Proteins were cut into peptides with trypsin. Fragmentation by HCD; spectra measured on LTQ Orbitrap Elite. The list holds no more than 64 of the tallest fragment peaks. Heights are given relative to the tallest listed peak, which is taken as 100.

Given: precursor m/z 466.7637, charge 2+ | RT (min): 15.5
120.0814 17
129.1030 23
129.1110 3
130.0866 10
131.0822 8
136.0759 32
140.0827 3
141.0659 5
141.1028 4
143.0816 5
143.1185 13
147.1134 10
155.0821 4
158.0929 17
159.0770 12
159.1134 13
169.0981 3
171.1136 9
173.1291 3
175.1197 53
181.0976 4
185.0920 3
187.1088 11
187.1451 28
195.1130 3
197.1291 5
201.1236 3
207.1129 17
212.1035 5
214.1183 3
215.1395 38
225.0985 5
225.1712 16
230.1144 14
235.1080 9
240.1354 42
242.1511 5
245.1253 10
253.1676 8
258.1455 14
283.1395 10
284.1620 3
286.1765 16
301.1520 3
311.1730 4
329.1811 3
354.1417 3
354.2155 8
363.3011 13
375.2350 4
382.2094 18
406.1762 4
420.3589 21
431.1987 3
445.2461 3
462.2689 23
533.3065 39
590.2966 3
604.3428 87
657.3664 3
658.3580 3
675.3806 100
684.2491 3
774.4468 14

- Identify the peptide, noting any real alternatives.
  SAVFKAAAAP - 0.90

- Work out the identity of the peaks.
  120.0814	Imm-F
131.0822	a2
141.0659	b2-18
143.0816	AA internal
143.1185	AV-28 internal
159.0770	b2
169.0981	y2-18
171.1136	AV internal
187.1088	y2
214.1183	AAA internal
240.1354	b3-18
258.1455	b3
311.1730	y4-18
329.1811	y4
375.2350	VFK internal
533.3065	b5
604.3428	b6
657.3664	b7-18
658.3580	b7-17
675.3806	b7
774.4468	y8